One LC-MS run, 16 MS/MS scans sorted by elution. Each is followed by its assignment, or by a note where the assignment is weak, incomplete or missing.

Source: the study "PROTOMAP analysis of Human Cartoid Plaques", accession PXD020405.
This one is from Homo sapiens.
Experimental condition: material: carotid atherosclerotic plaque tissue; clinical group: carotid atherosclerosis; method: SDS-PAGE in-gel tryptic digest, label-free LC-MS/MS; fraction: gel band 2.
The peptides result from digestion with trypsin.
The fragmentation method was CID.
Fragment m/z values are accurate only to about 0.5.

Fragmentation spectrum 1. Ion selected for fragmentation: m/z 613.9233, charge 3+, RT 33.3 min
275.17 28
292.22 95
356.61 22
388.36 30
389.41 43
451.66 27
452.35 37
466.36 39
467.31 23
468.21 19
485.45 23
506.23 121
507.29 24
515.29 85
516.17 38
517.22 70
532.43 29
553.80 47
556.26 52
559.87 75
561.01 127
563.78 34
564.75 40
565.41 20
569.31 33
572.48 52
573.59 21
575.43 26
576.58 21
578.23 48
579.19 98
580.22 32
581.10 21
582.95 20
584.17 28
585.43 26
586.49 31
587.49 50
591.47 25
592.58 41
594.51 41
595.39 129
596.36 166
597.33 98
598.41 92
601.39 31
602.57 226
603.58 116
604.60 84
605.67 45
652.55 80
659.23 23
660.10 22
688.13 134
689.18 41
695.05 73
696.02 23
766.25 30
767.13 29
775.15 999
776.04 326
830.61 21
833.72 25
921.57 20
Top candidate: YQC(pam)AC(cam)NPGYHSTPDR
Est. probability: 90%
Calculated mass: 1838.7465 Da
Bonds covered: 4 of 14
Organism: Homo sapiens
Stretches of unproven order: Y1-Q2, C5-N6, P7-R15
Interpreted peaks:
* 775.15 = y13++
* 688.13 = y12++
* 506.23 = y9-H2O++
* 292.22 = b2
* 515.29 = y9++
* 652.55 = y11++

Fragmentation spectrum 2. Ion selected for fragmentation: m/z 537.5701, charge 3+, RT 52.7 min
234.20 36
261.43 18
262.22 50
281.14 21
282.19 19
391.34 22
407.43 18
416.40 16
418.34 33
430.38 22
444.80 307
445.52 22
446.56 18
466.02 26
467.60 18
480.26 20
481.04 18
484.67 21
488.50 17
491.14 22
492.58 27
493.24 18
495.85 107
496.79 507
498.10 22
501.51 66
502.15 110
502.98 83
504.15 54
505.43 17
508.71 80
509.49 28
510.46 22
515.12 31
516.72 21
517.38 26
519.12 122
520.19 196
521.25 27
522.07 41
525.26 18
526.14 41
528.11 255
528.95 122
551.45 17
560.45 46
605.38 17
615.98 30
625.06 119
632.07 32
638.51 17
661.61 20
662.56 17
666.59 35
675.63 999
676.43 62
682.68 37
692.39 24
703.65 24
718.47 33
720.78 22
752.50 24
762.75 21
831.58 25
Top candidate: SC(pam)TEETHGFIC(cam)QK
Est. probability: 90%
Calculated mass: 1609.6865 Da
Bonds covered: 6 of 12
Organism: Homo sapiens
Stretches of unproven order: T6-H7, G8-K13
Interpreted peaks:
* 675.63 = y11++
* 444.80 = y11-H2O+++ or y7++
* 625.06 = y10++
* 495.85 = y8++
* 508.71 = y12+++
* 262.22 = b2
* 560.45 = y9++
* 752.50 = y6

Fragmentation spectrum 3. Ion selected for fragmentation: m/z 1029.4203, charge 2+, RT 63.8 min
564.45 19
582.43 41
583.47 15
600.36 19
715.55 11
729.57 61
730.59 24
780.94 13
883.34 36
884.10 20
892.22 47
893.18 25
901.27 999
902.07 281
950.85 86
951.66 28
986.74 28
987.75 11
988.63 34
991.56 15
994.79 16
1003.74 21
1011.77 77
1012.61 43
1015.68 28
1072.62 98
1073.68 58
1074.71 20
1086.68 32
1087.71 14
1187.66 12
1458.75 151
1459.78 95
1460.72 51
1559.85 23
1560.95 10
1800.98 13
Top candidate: GTVPGSTPC(pam)DPNSGSC(cam)YC(cam)K
Est. probability: 40%
Interpreted peaks:
* 901.27 = y16++
* 1458.75 = y12
* 1072.62 = y9
* 1459.78 = y12 iso1
* 950.85 = y17++
* 1073.68 = y9 iso1
* 892.22 = y16-H2O++
* 582.43 = b7-H2O
* 986.74 = b10
* 1559.85 = y13
* 583.47 = b7-H2O iso1
* 987.75 = b10 iso1
* 1560.95 = y13 iso1

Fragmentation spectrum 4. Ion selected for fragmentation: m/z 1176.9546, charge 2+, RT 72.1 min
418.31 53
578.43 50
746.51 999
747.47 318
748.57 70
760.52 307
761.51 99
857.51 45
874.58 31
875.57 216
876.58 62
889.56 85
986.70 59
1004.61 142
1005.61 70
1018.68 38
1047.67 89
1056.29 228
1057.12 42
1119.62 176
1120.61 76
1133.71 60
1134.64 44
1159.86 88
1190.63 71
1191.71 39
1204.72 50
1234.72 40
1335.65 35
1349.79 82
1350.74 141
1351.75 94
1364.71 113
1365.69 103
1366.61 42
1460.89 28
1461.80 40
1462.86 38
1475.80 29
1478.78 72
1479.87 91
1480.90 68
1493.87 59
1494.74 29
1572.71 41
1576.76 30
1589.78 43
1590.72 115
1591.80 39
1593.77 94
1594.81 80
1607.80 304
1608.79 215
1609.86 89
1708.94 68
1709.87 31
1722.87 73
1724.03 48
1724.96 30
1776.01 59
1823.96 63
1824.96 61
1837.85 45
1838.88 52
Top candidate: none found

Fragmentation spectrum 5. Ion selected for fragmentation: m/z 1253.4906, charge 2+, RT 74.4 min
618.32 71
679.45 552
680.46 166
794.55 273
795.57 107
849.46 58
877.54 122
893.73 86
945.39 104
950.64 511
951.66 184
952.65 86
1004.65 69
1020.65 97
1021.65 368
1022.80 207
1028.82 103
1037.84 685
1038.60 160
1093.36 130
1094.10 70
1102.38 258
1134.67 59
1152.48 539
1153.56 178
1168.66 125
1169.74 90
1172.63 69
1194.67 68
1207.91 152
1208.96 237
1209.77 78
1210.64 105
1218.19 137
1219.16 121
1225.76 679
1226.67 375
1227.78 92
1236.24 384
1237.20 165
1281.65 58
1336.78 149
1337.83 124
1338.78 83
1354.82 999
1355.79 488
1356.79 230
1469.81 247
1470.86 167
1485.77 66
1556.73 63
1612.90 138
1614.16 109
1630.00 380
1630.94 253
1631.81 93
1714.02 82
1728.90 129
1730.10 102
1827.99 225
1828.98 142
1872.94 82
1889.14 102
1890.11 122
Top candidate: C(cam)E(me)EGQC(cam)VC(cam)DEGFAGVDC(cam)SEKR
Est. probability: 65%
Also possible: C(cam)EE(me)GQC(cam)VC(cam)DEGFAGVDC(cam)SEKR (20%)
Organism: Homo sapiens
Interpreted peaks, taking the likeliest candidate:
* 1354.82 = y12
* 1037.84 = y18++
* 1225.76 = y11
* 679.45 = y5
* 1152.48 = b9
* 950.64 = y8
* 1355.79 = y12 iso1
* 1630.00 = y14
* 1226.67 = y11 iso1
* 1021.65 = y9
* 794.55 = y6
* 1102.38 = y19++
* 1630.94 = y14 iso1
* 1469.81 = y13
* 1827.99 = b16
* 1022.80 = y9 iso1
* 951.66 = y8 iso1
* 1153.56 = b9 iso1
* 1470.86 = y13 iso1
* 680.46 = y5 iso1
* 1336.78 = y12-H2O
* 1828.98 = b16 iso1
* 1612.90 = y14-NH3
* 1728.90 = y15
* 1168.66 = y10
* 1337.83 = y12-H2O iso1
* 877.54 = b7
* 795.57 = y6 iso1
* 1730.10 = y15 iso1
* 1020.65 = b8-NH3
* 1169.74 = y10 iso1
* 893.73 = y7
* 618.32 = b5
* 1004.65 = y9-NH3
* 1485.77 = b12
* 1556.73 = b13
* 1134.67 = b9-H2O
* 849.46 = a7
* 1281.65 = b10

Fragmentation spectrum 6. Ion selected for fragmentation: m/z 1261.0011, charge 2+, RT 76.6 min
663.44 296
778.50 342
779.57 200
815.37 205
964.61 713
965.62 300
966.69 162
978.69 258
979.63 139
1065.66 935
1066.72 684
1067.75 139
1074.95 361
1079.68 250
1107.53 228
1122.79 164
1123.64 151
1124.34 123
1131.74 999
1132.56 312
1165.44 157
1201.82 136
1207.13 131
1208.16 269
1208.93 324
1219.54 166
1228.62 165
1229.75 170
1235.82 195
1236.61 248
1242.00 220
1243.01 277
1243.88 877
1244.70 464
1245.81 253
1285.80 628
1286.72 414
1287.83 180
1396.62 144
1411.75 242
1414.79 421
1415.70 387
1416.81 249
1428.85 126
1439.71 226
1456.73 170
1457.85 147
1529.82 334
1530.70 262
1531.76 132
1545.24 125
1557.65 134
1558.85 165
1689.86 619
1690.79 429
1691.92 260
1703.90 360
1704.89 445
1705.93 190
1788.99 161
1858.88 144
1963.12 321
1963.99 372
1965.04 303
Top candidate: C(cam)VNGQC(pam)VC(cam)DEGYTGEDC(cam)SQLR
Est. probability: 85%
Calculated mass: 2519.9774 Da
Bonds covered: 12 of 20
Organism: Homo sapiens
Stretches of unproven order: C1-V2, N3-Q5, G14-E15, C17-R21
Interpreted peaks:
* 1131.74 = y19++
* 1065.66 = y9
* 964.61 = y8
* 1066.72 = y9 iso1
* 1285.80 = y11
* 1689.86 = y14
* 1690.79 = y14 iso1
* 1414.79 = y12
* 1286.72 = y11 iso1
* 1415.70 = y12 iso1
* 1963.99 = y16 iso1
* 778.50 = y6
* 1529.82 = y13
* 1963.12 = y16
* 965.62 = y8 iso1
* 663.44 = y5
* 1530.70 = y13 iso1
* 1079.68 = a9
* 1236.61 = b10
* 1107.53 = b9
* 1439.71 = b12-NH3
* 815.37 = b7-NH3
* 779.57 = y6 iso1
* 1456.73 = b12
* 1219.54 = b10-NH3
* 1228.62 = y10
* 1122.79 = y19-H2O++
* 1788.99 = y15
* 1457.85 = b12 iso1
* 1858.88 = b16
* 1557.65 = b13

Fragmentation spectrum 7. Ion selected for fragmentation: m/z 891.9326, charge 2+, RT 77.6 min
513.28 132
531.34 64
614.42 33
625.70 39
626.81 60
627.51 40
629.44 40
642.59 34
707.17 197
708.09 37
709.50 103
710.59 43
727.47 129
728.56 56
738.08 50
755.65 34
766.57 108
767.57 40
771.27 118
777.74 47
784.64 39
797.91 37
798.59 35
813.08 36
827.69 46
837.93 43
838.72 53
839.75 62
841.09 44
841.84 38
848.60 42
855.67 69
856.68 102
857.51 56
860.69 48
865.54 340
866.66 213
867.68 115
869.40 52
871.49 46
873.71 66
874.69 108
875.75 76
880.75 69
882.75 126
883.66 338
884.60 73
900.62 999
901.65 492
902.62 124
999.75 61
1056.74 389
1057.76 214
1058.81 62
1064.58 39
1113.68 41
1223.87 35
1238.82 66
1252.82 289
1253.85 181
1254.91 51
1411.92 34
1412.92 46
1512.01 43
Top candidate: ELQC(cam)PVGVPC(pam)QQTPR
Est. probability: 70%
Interpreted peaks:
* 900.62 = y7
* 901.65 = y7 iso1
* 1056.74 = y9
* 865.54 = b8-H2O
* 1252.82 = y11
* 1057.76 = y9 iso1
* 866.66 = b8-H2O iso1
* 707.17 = y12++
* 1253.85 = y11 iso1
* 513.28 = b4-H2O
* 727.47 = b6
* 771.27 = y13++
* 766.57 = b7-H2O
* 709.50 = b6-H2O
* 531.34 = b4
* 999.75 = y8
* 728.56 = b6 iso1
* 827.69 = y14++
* 1412.92 = y12
* 629.44 = y5
* 784.64 = b7

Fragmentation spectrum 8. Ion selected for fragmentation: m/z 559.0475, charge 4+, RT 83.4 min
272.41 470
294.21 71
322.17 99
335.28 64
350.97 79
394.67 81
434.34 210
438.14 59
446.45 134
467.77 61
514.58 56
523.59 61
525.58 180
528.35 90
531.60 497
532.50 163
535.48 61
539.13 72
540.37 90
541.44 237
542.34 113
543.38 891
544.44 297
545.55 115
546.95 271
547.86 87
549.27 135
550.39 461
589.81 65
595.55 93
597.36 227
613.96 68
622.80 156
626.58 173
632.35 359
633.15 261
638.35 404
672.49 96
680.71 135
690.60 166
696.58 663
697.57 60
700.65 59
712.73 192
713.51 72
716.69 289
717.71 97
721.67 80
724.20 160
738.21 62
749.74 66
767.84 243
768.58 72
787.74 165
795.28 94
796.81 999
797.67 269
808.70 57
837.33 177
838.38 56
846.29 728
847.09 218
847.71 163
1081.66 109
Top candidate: FC(pam)QLHSSGARPPAPAVPGLTR
Est. probability: 70%
Interpreted peaks:
* 796.81 = b15++
* 543.38 = y5
* 846.29 = b16++
* 531.60 = b15+++
* 272.41 = y5++
* 638.35 = y19+++
* 544.44 = y5 iso1
* 767.84 = y16++
* 712.73 = b13++
* 724.20 = y15++
* 680.71 = y14++
* 446.45 = y4
* 322.17 = b2
* 595.55 = y18+++
* 294.21 = a2

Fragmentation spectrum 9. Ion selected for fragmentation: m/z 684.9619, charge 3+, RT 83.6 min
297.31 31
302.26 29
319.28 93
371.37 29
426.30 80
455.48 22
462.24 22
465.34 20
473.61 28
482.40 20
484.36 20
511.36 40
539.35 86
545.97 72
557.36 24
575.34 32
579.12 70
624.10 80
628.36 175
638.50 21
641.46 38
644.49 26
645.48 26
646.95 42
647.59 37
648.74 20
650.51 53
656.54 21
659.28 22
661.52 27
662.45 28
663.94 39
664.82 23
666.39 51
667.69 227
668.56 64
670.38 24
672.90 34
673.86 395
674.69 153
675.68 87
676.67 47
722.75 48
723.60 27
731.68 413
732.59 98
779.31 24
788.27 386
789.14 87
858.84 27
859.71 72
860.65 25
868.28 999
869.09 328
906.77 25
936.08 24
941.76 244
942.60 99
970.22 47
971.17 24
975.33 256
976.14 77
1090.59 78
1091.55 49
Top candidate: NGFC(cam)LNTRPGYEC(cam)YC(pam)K
Est. probability: 70%
Interpreted peaks:
* 868.28 = y13++
* 731.68 = y11++
* 673.86 = y10++
* 788.27 = y12++
* 975.33 = y7-H2O
* 941.76 = y14++
* 628.36 = y14+++
* 319.28 = b3
* 976.14 = y7-H2O iso1
* 545.97 = y8++
* 484.36 = y3

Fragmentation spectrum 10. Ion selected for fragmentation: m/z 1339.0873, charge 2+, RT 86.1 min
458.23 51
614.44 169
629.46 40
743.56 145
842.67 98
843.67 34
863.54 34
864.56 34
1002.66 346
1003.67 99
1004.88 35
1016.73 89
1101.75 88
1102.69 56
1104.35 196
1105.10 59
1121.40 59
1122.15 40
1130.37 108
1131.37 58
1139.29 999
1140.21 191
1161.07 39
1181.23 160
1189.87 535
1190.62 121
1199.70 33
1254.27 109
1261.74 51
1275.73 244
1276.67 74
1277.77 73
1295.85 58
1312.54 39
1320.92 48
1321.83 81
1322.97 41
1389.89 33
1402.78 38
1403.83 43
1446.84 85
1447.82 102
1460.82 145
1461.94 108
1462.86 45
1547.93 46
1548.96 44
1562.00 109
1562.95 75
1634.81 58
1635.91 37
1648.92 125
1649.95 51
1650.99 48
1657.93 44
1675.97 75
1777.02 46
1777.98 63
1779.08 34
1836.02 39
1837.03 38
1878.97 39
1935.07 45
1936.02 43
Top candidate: GIETPQC(cam)DQSTGQC(pam)VC(cam)VEGVEGPR
Est. probability: 90%
Calculated mass: 2676.1578 Da
Bonds covered: 14 of 23
Organism: Homo sapiens
Stretches of unproven order: G1-I2, P5-D8, G19-R24
Interpreted peaks:
* 1139.29 = y20++
* 1189.87 = y21++
* 1002.66 = y9
* 1275.73 = y11
* 614.44 = y6
* 1460.82 = y13
* 743.56 = y7
* 1648.92 = y15
* 1254.27 = y22++
* 1562.00 = y14
* 1461.94 = y13 iso1
* 1130.37 = y20-H2O++
* 1003.67 = y9 iso1
* 842.67 = y8
* 1101.75 = y10
* 1562.95 = y14 iso1
* 1675.97 = b15
* 1276.67 = y11 iso1
* 1102.69 = y10 iso1
* 1649.95 = y15 iso1
* 1777.02 = y16
* 1935.07 = b17
* 1657.93 = b15-H2O
* 1403.83 = y12
* 1936.02 = b17 iso1
* 1836.02 = b16
* 1402.78 = b13
* 1837.03 = b16 iso1
* 843.67 = y8 iso1
* 1199.70 = b11-H2O

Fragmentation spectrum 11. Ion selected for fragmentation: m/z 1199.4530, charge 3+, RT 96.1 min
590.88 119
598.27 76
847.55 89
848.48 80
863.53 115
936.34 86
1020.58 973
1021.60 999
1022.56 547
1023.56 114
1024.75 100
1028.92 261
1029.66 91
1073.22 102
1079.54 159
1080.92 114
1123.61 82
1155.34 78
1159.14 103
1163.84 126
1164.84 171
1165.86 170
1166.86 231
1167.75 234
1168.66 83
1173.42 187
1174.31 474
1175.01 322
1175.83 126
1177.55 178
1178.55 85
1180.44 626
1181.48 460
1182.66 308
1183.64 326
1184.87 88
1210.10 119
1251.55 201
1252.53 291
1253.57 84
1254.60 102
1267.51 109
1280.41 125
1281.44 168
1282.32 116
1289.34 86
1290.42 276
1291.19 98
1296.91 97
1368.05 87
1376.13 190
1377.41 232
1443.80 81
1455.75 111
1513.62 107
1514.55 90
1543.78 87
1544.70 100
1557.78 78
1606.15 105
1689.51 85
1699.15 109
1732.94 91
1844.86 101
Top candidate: C(cam)IDGQC(cam)IC(pam)DDGFTGEDC(cam)SQLAC(cam)PSDC(cam)NDQGK
Est. probability: 35%
Interpreted peaks:
* 1020.58 = y9
* 1180.44 = y10
* 1181.48 = y10 iso1
* 1251.55 = y11 or b10
* 1173.42 = y21++ or b20++
* 590.88 = y10++
* 1455.75 = b12
* 847.55 = b7
* 1289.34 = b22++

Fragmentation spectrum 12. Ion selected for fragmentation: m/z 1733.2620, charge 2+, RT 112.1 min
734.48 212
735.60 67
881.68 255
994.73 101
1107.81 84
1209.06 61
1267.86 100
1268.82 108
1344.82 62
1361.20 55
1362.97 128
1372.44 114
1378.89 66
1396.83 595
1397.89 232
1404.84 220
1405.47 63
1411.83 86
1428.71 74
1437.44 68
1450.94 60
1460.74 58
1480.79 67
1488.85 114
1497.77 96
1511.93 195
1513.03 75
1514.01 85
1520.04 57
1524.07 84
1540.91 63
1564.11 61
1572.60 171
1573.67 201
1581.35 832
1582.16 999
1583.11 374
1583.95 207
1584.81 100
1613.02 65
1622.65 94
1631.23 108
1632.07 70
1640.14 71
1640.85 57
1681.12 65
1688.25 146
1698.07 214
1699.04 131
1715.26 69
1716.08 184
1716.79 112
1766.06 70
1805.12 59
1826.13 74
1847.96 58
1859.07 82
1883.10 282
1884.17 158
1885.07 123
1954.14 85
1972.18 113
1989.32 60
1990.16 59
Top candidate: GFVPAGESSSEAGGEN(deam)YKDADEC(cam)LLFGQEIC(cam)K
Est. probability: 80%
Interpreted peaks:
* 1582.16 = y29++
* 1396.83 = y11
* 881.68 = y7
* 1397.89 = y11 iso1
* 1404.84 = y25++
* 1698.07 = y14
* 734.48 = y6
* 1511.93 = y12
* 1699.04 = y14 iso1
* 1362.97 = b15
* 1972.18 = y16-NH3
* 994.73 = y8
* 1267.86 = y10
* 1497.77 = y27++
* 1524.07 = b29++
* 1107.81 = y9
* 1513.03 = y12 iso1
* 1826.13 = y15
* 735.60 = y6 iso1
* 1378.89 = y11-H2O
* 1613.02 = a17
* 1681.12 = y14-NH3
* 1344.82 = b15-H2O
* 1989.32 = y16
* 1990.16 = y16 iso1
* 1460.74 = b16-NH3
* 1640.85 = b17

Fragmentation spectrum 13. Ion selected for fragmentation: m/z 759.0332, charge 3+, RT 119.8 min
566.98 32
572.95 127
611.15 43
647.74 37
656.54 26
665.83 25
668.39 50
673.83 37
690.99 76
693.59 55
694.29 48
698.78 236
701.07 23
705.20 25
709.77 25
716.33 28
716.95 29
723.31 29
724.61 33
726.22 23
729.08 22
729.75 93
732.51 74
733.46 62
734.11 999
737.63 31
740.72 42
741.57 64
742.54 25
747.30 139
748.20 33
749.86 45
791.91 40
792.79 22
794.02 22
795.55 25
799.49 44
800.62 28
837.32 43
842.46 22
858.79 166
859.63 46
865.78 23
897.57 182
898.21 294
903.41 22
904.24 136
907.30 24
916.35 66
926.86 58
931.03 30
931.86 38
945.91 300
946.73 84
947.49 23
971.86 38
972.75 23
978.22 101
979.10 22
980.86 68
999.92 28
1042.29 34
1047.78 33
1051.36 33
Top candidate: EWENN(deam)KEALLTFMEQVHR
Est. probability: 50%
Also possible: EWEN(deam)NKEALLTFMEQVHR (40%)
Organism: Homo sapiens
Interpreted peaks, taking the likeliest candidate:
* 858.79 = y14++
* 668.39 = y5
* 799.49 = y6
* 800.62 = y6 iso1

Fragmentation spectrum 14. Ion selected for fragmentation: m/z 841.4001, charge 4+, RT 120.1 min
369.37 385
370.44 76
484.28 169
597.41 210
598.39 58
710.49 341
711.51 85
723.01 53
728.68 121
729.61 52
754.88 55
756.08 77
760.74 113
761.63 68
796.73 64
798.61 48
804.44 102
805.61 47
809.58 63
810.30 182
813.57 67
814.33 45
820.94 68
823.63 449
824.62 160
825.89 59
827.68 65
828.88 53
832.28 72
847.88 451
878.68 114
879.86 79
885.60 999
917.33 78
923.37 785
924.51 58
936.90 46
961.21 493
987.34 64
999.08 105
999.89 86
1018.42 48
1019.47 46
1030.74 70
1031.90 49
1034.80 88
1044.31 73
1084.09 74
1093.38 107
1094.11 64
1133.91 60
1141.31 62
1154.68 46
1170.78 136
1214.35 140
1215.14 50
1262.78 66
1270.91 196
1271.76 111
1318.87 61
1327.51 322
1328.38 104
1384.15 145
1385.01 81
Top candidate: C(cam)TPPIEASQC(pam)HEAEMTDNVNQLLLLDPPR
Est. probability: 30%
Interpreted peaks:
* 961.21 = y17-H2O++
* 823.63 = y7
* 369.37 = y3
* 710.49 = y6
* 1327.51 = b23++
* 597.41 = y5
* 1270.91 = b22++
* 484.28 = y4
* 824.62 = y7 iso1
* 1214.35 = b21++
* 878.68 = b15++
* 1093.38 = b19++
* 1034.80 = y18++ or y27+++
* 711.51 = y6 iso1
* 370.44 = y3 iso1
* 1084.09 = b19-H2O++
* 1094.11 = y19-H2O++
* 598.39 = y5 iso1

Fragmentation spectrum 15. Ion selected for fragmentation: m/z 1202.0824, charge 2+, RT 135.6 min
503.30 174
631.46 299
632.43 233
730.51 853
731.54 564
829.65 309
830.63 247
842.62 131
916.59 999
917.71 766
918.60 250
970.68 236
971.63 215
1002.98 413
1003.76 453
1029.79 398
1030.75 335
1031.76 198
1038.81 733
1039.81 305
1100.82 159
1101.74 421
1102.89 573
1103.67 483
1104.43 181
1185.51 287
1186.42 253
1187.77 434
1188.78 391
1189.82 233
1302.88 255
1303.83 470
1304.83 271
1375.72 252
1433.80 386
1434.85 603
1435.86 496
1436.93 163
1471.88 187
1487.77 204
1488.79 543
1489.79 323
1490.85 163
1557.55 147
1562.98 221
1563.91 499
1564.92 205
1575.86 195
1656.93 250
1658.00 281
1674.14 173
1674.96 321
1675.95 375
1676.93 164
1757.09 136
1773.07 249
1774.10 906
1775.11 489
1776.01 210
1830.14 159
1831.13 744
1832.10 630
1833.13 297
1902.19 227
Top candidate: AQE(me)AC(cam)GPLEMDSALSVVQNLEK
Est. probability: 80%
Also possible: AQEAC(cam)GPLE(me)MDSALSVVQNLEK (5%)
Organism: Homo sapiens
Interpreted peaks, taking the likeliest candidate:
* 916.59 = y8
* 730.51 = y6
* 1102.89 = y20++
* 1187.77 = y11
* 1101.74 = b10
* 1029.79 = y9
* 1188.78 = y11 iso1
* 1433.80 = y13
* 1675.95 = y15
* 829.65 = y7
* 631.46 = y5
* 1658.00 = y15-H2O
* 1302.88 = y12
* 1773.07 = y16
* 970.68 = b9
* 1562.98 = y14
* 1487.77 = b14
* 503.30 = y4
* 1676.93 = y15 iso1
* 1830.14 = y17
* 1100.82 = y10

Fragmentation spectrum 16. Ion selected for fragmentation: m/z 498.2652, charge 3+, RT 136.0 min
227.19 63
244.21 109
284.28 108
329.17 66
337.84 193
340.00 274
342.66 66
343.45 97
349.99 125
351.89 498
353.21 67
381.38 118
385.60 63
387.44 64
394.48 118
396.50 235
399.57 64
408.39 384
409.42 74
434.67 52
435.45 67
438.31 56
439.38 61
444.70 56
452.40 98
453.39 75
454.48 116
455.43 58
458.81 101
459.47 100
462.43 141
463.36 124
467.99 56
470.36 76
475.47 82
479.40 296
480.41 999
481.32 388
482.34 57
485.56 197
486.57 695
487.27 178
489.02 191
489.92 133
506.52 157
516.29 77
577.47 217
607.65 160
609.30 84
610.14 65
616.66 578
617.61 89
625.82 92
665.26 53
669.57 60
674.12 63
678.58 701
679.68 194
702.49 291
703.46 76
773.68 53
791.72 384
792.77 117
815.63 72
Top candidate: N(deam)QGNTWLTAFVLK
Est. probability: 40%
Also possible: NQ(deam)GNTWLTAFVLK (35%); NQGN(deam)TWLTAFVLK (20%)
Interpreted peaks, taking the likeliest candidate:
* 678.58 = y6
* 351.89 = b6++
* 408.39 = b7++
* 791.72 = y7
* 702.49 = b6
* 340.00 = y6++
* 396.50 = y7++
* 577.47 = y5
* 485.56 = b9-H2O++
* 679.68 = y6 iso1
* 506.52 = y4
* 792.77 = y7 iso1
* 244.21 = b2
* 284.28 = b3-NH3
* 458.81 = b8++
* 625.82 = y11++
* 516.29 = b5
* 703.46 = b6 iso1
* 815.63 = b7
* 674.12 = b12++
* 227.19 = b2-NH3